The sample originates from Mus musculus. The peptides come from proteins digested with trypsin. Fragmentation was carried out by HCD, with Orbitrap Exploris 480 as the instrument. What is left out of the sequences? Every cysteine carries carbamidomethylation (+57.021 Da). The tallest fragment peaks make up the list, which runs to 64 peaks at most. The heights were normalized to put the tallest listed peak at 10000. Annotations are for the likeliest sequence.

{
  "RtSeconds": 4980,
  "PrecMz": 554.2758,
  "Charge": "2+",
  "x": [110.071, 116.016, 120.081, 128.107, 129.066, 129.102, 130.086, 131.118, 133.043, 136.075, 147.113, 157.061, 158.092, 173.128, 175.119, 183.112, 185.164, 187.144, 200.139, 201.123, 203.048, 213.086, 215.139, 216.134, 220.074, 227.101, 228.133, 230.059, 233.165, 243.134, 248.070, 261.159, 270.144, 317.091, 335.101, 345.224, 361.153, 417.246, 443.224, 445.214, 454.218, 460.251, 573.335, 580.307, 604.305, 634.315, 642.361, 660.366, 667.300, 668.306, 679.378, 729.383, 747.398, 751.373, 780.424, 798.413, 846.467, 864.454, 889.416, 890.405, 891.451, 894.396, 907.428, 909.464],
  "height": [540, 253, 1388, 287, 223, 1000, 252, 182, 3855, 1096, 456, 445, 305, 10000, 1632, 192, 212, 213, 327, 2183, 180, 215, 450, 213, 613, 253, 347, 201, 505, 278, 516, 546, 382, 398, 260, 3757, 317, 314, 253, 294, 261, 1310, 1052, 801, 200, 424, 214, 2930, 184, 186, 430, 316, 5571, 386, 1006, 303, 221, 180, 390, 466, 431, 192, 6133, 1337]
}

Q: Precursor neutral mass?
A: Take the m/z, subtract 1.00728, multiply what remains by 2, and you get 1106.537 Da.

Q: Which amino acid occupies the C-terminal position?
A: It is arginine (R).

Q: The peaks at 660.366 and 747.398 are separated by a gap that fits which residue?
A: The gap is 87.032, which matches serine (S), residue mass 87.032.

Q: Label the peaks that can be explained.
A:
* 175.119 = y1
* 345.224 = y3
* 460.251 = y4
* 573.335 = y5
* 660.366 = y6
* 747.398 = y7
* 907.428 = y8
* 454.218 = y8²⁺
* 201.123 = b2
* 361.153 = b3
* 158.092 = y1-NH3
* 443.224 = y4-NH3
* 642.361 = y6-H2O
* 729.383 = y7-H2O
* 889.416 = y8-H2O
* 890.405 = y8-NH3
* 445.214 = y8-H2O²⁺
* 183.112 = b2-H2O
* 173.128 = a2
* 220.074 = int. CS-CO
* 230.059 = int. CS-H2O
* 248.070 = int. CS
* 317.091 = int. CSS-H2O
* 335.101 = int. CSS
* 133.043 = Imm-C(cam)

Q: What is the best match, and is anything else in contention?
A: SLCSSLDGLR
Confidence: 99%

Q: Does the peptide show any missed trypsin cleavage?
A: The peptide contains none.

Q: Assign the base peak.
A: m/z 173.128 is labelled a2, which refers to the first 2 residues (SL), charge 1+, minus CO.